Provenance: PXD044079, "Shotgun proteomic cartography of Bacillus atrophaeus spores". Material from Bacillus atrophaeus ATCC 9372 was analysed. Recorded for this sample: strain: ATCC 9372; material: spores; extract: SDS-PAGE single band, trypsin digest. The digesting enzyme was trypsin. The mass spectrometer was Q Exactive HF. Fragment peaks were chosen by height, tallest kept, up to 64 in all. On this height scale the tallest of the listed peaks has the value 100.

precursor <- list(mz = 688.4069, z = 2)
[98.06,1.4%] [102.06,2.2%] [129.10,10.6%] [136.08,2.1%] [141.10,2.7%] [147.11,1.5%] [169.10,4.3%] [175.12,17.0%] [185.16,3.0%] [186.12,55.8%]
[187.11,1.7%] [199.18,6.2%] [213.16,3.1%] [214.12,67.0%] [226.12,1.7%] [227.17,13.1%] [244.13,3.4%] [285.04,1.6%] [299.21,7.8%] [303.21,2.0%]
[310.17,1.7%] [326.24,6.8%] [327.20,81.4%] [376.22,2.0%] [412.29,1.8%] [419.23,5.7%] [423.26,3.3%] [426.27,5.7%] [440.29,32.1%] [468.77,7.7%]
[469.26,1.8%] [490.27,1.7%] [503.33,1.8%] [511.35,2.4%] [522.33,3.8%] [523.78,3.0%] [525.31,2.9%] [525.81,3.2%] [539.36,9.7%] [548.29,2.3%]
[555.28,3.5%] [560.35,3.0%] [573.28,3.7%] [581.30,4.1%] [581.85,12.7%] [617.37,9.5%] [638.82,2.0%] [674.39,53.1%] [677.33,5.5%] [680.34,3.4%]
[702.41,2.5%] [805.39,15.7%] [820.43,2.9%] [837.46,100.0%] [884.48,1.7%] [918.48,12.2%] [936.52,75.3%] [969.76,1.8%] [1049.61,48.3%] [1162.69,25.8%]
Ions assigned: y1 +R = 175.12, y2 +K = 303.21, y4 +SI = 503.33, y5 +G = 560.35, y6 +G = 617.37, y7 +G = 674.39, y8 +Y = 837.46, y8++ = 419.23, y9 +V = 936.52, y9++ = 468.77, y10 +L = 1049.61, y10++ = 525.31, y11 +L = 1162.69, y11++ = 581.85, b2 +NV = 214.12, b3 +L = 327.20, b4 +L = 440.29, b5 +V = 539.36, y8-NH3 = 820.43, b3-NH3 = 310.17, b4-NH3 = 423.26, b5-NH3 = 522.33, a2 = 186.12, a3 = 299.21, a4 = 412.29, int. VL-CO = 185.16, int. LL-CO = 199.18, int. VL = 213.16, int. LL = 227.17, int. VLL = 326.24, int. LVY = 376.22, immonium Y = 136.08, y10++ isotope = 525.81
Top candidate: NVLLVYGGGSIKR
Conf.: secure
Other candidates: none
Modifications: none
Molecular formula: C62H106N18O17
Precursor mass error: +0.7 ppm
Cleavages seen: 10 of 12
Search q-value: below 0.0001
Species: Bacillus atrophaeus
Precursor neutral mass: 1374.799 Da
Residues the ladder does not order: N1-V2, S10-I11
Probable co-eluting peptide: TDDKIQELMER (2+, m/z 689.34): y4 = 548.29, b5 = 573.28, y5 = 677.33, y6 = 805.39